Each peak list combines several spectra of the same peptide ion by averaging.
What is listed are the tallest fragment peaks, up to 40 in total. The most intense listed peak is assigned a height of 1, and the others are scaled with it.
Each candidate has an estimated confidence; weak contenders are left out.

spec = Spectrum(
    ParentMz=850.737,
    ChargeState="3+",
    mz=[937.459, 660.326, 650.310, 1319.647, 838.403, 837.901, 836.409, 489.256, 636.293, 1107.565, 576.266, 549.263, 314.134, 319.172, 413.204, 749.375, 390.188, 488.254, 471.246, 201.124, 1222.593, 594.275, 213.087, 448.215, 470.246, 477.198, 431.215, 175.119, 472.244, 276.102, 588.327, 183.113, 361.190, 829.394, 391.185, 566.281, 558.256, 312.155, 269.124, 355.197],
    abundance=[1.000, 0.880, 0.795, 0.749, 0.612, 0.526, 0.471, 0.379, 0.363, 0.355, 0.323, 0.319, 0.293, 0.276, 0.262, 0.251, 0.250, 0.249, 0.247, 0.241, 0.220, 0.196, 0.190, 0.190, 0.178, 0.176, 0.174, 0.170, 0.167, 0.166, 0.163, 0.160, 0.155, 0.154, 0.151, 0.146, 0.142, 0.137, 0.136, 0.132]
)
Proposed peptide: VTETYPANPNGSPN(deam)GITSVTTESGR
Match probability: 99%
Other possibilities: none
Modified residues: deamidation on N14 | Molecular formula: C106H168N30O43 | Theoretical neutral mass: 2549.1882 Da | Intensity explained: 74% | Cleavages seen: 15 of 24
Fragment annotation: 937.459 -> y9 | 660.326 -> y13++ | 650.310 -> y6 | 1319.647 -> y13 | 838.403 -> y17++ iso1 | 837.901 -> y17++ | 836.409 -> y8 | 1107.565 -> y11 | 576.266 -> b5-H2O | 549.263 -> y5 | 319.172 -> y3 | 413.204 -> b4-H2O | 749.375 -> y7 | 201.124 -> b2 | 1222.593 -> y12 | 594.275 -> b5 | 213.087 -> internal-PN(deam) | 448.215 -> y4 | 431.215 -> b4 | 175.119 -> y1 | 183.113 -> b2-H2O | 829.394 -> y17-NH3++ | 566.281 -> a5 | 312.155 -> b3-H2O | 269.124 -> internal-PNG

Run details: Origin (species): Escherichia coli. Fragmentation method: HCD.